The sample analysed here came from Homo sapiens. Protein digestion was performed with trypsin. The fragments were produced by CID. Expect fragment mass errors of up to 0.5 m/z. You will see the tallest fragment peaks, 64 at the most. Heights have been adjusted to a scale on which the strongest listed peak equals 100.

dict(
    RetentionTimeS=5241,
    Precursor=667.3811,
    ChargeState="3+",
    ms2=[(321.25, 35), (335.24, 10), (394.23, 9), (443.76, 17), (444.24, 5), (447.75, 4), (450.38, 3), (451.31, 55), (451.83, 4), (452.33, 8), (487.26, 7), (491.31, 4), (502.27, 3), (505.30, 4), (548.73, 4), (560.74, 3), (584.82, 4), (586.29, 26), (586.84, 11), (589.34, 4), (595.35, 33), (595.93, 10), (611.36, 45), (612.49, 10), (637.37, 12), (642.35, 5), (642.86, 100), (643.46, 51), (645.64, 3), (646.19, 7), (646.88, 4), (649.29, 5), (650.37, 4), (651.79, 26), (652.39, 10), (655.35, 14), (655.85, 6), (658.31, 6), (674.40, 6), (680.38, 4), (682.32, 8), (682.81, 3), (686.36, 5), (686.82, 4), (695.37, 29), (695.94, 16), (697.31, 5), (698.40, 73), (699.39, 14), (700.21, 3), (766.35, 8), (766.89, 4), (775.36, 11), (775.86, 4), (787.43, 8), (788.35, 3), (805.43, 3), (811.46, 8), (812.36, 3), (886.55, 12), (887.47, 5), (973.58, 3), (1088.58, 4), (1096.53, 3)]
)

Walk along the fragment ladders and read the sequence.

A neutral mass of 1999.121 Da follows from the precursor at m/z 667.3811 with charge 3+.

Starting from water plus a proton (19.018), the y series reads from the C-terminus:
y1 451.31: +432.29 = K(+304.21)
y2 611.36: +160.05 = C(+57.02)
y3 698.40: +87.04 = S
y4 811.46: +113.06 = L/I
From: last y ion; to: whole peptide (MH+); difference: 1188.67 = residues left unassigned

b ladder, starting at 1.007 for a proton, read from the N-terminus:
b ion 674.40: +673.39 = residues left unassigned
b ion 787.43: +113.03 = L/I
b ion 886.55: +99.12 = V
b ion 973.58: +87.03 = S
b ion 1088.58: +115.00 = D

Between the cleavages of b 1088.58 and y 811.46, by the precursor mass: 101.10 = T

From these steps alone: [gap 673.39]LVSDTLSC[+57.0215]K[+304.2071]. Each L may be isoleucine.

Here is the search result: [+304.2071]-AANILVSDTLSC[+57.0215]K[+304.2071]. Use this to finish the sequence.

673.39 = [+304.2071]-AANI (calculated 673.408)
Calculated mass 1999.127 Da; observed 1999.121 Da.

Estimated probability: 0.99
Assignments: 394.23 (b5^2); 443.76 (b6^2); 451.31 (y1); 487.26 (b7^2); 586.29 (b9-H2O^2); 595.35 (b9^2); 611.36 (y2); 612.49 (y2 isotope); 642.86 (b10-H2O^2); 651.79 (b10^2); 655.35 (y9-NH3^2 or y9-H2O^2); 674.40 (b4); 680.38 (y3-H2O); 695.37 (b11^2); 698.40 (y3); 699.39 (y3 isotope); 775.36 (b12^2); 787.43 (b5); 788.35 (b5 isotope); 811.46 (y4); 812.36 (y4 isotope); 886.55 (b6); 887.47 (b6 isotope); 973.58 (b7); 1088.58 (b8); 1096.53 (y7-H2O)